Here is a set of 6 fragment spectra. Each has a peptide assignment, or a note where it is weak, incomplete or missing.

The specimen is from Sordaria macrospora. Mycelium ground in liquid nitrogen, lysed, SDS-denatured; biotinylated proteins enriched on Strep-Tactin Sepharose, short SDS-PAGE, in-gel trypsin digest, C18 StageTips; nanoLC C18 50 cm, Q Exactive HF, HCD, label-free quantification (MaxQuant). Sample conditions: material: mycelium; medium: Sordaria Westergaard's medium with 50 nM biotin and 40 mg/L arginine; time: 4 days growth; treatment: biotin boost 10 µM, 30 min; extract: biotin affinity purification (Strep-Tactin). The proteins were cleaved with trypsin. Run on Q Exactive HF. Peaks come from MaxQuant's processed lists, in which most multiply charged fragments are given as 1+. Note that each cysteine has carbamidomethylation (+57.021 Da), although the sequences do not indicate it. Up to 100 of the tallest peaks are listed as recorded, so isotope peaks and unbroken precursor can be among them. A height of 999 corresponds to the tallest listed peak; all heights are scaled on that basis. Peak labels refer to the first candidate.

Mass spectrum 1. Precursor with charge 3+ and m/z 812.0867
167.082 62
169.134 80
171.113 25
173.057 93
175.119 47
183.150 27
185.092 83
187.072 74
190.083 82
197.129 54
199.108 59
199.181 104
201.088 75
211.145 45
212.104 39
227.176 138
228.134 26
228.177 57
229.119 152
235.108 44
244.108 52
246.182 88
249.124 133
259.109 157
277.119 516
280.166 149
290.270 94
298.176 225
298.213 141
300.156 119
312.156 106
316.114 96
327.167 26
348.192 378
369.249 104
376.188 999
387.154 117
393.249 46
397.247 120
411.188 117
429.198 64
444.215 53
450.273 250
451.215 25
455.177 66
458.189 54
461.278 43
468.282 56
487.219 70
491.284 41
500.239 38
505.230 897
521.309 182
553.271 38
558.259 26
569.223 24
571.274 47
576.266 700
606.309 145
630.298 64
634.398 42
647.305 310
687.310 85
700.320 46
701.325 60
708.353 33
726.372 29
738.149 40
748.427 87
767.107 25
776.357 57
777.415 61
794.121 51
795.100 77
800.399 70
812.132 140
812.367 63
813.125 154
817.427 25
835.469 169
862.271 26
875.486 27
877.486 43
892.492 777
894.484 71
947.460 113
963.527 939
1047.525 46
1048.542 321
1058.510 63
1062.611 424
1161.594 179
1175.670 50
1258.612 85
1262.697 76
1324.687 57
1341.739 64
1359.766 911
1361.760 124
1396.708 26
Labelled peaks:
y2 246.18
y3 393.25
y3^2 197.13
y4 450.27
y5 521.31
y6 634.40
y8 835.47
y9 892.49
y10 963.53
y14 1359.77
y18^2 894.48
b2 277.12
b3 376.19
b4 505.23
b5 576.27
b6 647.31
b2-H2O 259.11
b4-H2O 487.22
b5-H2O 558.26
a2 249.12
a3 348.19
internal PS-H2O 167.08
internal VA 171.11
internal LP-CO 183.15
internal PS 185.09
internal EG 187.07
internal EA 201.09
internal LP 211.15
internal NI 228.13
internal VE 229.12
internal LPS-H2O 280.17
internal LPS 298.18
internal VEA 300.16
internal EGE 316.11
internal AEGE 387.15
internal PSLV 397.25
internal EGEL 429.20
internal PSLVA 468.28
Peptide matches: {"[+27.9949]-TFVEAAEGELPSLVAGSNIAGFVK": "highly likely"}
Mods: formylation on the N-terminus | Elemental formula: C110H172N26O36 | Backbone bonds with an ion: 14 of 23

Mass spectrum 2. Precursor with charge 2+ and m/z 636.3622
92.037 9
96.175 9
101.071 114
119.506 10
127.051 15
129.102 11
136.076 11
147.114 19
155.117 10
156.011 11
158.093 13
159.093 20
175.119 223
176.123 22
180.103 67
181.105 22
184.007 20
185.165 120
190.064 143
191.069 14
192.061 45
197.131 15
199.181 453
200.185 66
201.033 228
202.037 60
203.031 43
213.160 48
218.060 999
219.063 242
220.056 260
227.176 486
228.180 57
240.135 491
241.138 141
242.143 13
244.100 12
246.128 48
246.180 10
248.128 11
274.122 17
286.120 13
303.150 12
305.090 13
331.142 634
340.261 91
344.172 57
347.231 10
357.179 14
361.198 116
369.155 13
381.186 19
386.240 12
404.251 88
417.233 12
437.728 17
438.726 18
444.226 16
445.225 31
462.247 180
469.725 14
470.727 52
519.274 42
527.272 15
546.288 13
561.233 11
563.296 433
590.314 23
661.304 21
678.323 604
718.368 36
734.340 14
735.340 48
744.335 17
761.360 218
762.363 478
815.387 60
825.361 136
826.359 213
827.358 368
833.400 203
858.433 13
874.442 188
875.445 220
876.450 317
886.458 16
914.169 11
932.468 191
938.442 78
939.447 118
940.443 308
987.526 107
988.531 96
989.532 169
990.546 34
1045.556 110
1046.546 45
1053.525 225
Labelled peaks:
y1 147.11
y2 246.18
y3 347.23
y4 404.25
y5 519.27
y6 590.31
y8 718.37
y9 833.40
y10 932.47
y11 1045.56
b2 227.18
b3 340.26
y1-H2O 129.10
y4-H2O 386.24
y9-H2O 815.39
a2 199.18
a2 isotope 200.19
b2 isotope 228.18
Peptide matches: {"ILLVS[+27.9949]GAADGTVK": "highly likely"}
Mods: formylation on S5 | Elemental formula: C56H98N14O19 | Backbone bonds with an ion: 10 of 12

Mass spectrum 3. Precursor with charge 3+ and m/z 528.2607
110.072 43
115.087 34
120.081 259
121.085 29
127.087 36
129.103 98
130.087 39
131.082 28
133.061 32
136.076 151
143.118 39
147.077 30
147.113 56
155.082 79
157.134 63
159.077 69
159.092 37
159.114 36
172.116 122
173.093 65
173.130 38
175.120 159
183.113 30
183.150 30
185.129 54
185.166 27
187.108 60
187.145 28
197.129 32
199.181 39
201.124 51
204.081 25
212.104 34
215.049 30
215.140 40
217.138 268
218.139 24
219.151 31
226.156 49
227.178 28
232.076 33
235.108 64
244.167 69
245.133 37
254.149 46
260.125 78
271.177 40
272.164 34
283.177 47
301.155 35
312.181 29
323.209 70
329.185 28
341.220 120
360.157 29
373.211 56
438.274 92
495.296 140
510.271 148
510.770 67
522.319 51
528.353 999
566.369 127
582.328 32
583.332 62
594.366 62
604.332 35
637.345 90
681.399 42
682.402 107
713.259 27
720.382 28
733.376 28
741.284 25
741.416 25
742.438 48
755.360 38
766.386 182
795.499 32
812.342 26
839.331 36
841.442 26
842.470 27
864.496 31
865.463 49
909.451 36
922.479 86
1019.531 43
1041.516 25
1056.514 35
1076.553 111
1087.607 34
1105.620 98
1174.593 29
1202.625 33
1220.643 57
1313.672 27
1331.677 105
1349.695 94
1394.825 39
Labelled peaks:
y1 175.12
y2 312.18
y4 522.32
y5 637.35
y6 766.39
y7 865.46
y8 922.48
y9 1019.53
y9^2 510.27
y10 1076.55
b2 245.13
b3 360.16
a2 217.14
internal GPG 212.10
internal PGV 254.15
imm. H 110.07
imm. F 120.08
imm. F isotope 121.09
a2 isotope 218.14
y9^2 isotope 510.77
Peptide matches: {"MIDFGPGVES[+27.9949]PLHR": "highly likely"}
Mods: formylation on S10 | Elemental formula: C70H107N19O21S | Backbone bonds with an ion: 11 of 13

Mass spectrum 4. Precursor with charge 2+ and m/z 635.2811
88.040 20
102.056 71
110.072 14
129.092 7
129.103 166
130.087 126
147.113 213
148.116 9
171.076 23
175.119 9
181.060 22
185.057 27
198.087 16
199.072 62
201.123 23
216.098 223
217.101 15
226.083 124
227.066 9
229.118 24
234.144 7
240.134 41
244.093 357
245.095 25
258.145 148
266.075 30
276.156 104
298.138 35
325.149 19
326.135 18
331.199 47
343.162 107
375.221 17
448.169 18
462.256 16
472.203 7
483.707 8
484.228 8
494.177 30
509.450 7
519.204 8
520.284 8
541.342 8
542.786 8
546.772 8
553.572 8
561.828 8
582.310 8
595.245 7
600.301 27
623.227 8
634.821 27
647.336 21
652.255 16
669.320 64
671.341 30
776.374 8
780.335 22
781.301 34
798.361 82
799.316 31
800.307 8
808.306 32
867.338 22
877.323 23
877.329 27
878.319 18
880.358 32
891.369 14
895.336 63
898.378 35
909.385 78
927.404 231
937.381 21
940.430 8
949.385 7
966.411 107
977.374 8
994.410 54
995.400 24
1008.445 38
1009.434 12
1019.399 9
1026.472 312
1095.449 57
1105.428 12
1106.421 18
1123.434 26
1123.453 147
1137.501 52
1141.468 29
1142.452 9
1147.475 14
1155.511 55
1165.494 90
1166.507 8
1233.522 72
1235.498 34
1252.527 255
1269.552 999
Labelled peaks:
y1 147.11
y2 276.16
y3 375.22
y4 462.26
y6 647.34
y7 798.36
y8 927.40
y9 1026.47
y10 1155.51
b2 244.09
b3 343.16
b4 472.20
b5 623.23
b7 808.31
b8 895.34
b9 994.41
b10 1123.45
y1-H2O 129.10
y1-NH3 130.09
y2-H2O 258.15
y8-H2O 909.39
y10-H2O 1137.50
b2-H2O 226.08
b2-NH3 227.07
b3-H2O 325.15
b3-NH3 326.14
b8-H2O 877.33
b10-NH3 1106.42
a2 216.10
a9 966.41
prec 1269.55
internal EV-CO 201.12
internal EV 229.12
imm. E 102.06
y1 isotope 148.12
a2 isotope 217.10
b2 isotope 245.10
Peptide matches: {"NEVEEGQSVEK, carrying a sodium ion in place of a proton (+21.982 Da) at an undetermined site": "highly likely"}

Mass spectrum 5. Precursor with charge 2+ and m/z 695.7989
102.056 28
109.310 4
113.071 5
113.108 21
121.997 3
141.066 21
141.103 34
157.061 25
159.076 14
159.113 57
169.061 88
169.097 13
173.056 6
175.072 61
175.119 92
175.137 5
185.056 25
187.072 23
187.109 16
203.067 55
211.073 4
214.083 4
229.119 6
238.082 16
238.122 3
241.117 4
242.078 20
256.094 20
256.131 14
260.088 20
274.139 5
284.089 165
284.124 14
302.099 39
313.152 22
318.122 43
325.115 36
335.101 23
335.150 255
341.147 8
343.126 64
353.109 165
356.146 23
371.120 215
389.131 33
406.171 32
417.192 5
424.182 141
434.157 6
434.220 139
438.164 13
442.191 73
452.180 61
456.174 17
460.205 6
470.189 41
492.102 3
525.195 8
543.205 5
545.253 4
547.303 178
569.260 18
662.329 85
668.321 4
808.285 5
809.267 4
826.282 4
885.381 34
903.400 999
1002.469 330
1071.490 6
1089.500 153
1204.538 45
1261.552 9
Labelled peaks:
y1 175.12
y2 335.15
y3 434.22
y4 547.30
y5 662.33
y8 903.40
y9 1002.47
y10 1089.50
y10^2 545.25
y11 1204.54
y12 1261.55
b2 187.07
b3 302.10
b4 389.13
y2-NH3 318.12
y3-NH3 417.19
y10-H2O 1071.49
b2-H2O 169.06
b3-H2O 284.09
b4-H2O 371.12
b5-H2O 470.19
b9-H2O 826.28
a1 102.06
a2 159.08
internal SV-CO 159.11
internal SV-H2O 169.10
internal GD 173.06
internal DS-CO 175.07
internal DS-H2O 185.06
internal SV 187.11
internal DS 203.07
internal DL 229.12
internal D[-18.0106]GS 242.08
internal GDS 260.09
internal SVD[-18.0106] 284.12
internal SVD[-18.0106]G 341.15
Peptide matches: {"EGDSVD[-18.0106]GSDLVCR": "more likely than not", "EGDSVDGS[-18.0106]DLVCR": "less likely"}

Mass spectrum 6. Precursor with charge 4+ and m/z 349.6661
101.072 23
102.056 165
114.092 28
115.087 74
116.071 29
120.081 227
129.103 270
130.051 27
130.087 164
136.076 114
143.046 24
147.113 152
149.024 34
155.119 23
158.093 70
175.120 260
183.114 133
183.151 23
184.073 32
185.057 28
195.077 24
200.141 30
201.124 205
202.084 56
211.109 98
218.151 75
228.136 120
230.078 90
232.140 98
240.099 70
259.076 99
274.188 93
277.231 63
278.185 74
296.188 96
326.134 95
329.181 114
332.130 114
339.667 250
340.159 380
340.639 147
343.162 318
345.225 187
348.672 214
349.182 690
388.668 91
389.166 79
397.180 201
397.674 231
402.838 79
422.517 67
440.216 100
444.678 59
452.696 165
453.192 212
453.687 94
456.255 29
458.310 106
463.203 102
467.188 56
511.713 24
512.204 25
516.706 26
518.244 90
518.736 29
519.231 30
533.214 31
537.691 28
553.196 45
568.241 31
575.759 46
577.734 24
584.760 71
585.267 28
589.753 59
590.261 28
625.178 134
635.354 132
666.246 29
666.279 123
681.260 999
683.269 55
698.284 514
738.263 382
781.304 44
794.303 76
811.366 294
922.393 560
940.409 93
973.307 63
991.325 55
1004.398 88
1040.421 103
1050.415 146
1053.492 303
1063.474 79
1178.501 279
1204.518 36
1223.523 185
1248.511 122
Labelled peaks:
y1 147.11
y2 218.15
y7 811.37
y8 940.41
y9 1053.49
y10^2 584.76
b2 228.14
b3 343.16
b6 738.26
b8 922.39
b10 1178.50
y1-H2O 129.10
y1-NH3 130.09
y2-NH3 201.12
y3-NH3 329.18
y4-H2O 456.26
y7-H2O^2 397.18
y7-NH3^2 397.67
y9-H2O^2 518.24
y9-NH3^2 518.74
y10-H2O^2 575.76
b2-NH3 211.11
b3-NH3 326.13
a2 200.14
imm. Q 101.07
imm. E 102.06
y10^2 isotope 585.27
Peptide matches: {"LNDLEDALQQAK + a calcium ion in place of two protons (+37.947 Da) (site open)": "highly likely"}